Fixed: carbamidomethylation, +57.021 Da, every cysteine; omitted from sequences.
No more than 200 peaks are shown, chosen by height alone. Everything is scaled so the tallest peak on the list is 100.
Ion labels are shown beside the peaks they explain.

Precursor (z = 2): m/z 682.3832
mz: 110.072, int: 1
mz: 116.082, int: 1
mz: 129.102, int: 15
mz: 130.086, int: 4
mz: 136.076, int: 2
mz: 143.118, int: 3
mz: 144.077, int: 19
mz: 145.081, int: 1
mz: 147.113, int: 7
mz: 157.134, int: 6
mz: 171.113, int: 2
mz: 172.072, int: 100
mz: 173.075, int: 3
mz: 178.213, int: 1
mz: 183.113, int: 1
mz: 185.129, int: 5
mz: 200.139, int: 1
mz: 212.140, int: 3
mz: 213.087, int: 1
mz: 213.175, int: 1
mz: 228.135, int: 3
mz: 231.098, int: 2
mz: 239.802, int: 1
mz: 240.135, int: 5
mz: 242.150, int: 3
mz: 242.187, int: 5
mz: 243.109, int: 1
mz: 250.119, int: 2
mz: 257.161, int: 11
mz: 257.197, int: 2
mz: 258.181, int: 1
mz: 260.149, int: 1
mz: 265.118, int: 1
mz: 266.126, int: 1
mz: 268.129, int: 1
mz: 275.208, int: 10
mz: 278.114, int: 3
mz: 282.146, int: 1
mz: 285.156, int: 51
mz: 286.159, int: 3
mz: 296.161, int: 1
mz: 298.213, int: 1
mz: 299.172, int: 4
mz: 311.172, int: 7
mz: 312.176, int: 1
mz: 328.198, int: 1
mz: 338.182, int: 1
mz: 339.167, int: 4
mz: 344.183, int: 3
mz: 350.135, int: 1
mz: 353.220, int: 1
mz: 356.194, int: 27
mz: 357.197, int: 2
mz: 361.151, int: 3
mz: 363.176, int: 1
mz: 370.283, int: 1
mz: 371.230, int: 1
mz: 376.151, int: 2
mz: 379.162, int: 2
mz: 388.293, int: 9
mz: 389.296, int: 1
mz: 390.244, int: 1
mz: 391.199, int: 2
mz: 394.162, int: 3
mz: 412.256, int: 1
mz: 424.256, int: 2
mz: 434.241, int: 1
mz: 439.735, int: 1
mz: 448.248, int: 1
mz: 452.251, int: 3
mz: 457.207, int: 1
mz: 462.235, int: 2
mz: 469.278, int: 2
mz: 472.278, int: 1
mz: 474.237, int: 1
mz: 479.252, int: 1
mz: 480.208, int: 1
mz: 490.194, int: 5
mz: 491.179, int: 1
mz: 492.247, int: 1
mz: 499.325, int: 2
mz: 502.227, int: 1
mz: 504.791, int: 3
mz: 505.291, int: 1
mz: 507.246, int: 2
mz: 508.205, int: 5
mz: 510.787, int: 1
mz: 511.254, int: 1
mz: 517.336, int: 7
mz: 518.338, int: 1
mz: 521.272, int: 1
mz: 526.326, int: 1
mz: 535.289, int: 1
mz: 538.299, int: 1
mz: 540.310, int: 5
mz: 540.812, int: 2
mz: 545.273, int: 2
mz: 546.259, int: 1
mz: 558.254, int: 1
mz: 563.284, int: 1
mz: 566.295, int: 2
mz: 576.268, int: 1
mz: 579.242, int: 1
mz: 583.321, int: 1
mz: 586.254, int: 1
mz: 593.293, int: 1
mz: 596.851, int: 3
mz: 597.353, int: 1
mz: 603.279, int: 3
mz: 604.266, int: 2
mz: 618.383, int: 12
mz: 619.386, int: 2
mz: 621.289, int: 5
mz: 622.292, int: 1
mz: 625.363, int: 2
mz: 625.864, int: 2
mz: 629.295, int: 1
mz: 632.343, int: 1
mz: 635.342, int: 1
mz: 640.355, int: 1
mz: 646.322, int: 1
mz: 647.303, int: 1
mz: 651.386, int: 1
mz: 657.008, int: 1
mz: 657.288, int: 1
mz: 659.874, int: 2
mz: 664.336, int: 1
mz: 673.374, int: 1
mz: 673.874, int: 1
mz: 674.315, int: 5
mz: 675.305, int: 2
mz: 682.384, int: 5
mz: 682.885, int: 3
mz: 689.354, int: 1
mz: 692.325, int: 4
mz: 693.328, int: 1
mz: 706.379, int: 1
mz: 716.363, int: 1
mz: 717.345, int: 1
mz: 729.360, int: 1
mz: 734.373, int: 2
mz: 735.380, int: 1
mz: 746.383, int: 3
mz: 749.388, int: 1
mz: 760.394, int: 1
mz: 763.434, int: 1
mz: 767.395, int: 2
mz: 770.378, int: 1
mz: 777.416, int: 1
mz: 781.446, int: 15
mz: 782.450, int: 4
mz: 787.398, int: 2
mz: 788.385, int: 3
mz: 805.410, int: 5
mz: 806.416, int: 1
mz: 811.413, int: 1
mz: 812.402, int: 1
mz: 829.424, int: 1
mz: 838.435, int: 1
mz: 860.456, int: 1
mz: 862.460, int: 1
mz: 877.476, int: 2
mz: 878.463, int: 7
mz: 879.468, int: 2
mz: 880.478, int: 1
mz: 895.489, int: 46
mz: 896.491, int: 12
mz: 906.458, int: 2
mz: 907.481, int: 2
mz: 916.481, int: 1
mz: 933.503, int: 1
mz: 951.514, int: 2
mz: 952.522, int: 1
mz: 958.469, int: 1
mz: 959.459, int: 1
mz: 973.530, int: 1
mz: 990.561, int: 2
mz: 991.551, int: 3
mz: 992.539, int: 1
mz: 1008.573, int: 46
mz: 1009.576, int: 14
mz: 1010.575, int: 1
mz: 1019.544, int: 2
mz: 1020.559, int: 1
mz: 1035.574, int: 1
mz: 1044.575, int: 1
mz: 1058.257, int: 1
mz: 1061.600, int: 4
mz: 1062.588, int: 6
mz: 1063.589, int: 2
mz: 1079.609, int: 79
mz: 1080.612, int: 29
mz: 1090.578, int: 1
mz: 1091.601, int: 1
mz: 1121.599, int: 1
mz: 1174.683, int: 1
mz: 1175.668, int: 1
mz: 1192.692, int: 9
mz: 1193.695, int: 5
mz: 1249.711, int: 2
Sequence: no confident match

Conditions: Sample: Borreliella burgdorferi. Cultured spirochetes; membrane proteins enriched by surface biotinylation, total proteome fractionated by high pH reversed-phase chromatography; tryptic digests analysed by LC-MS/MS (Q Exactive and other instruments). Conditions of this sample: run type: fraction series; strain: B31-5A4; extract: total proteome, high pH reversed-phase fractionation; fraction: fraction 5.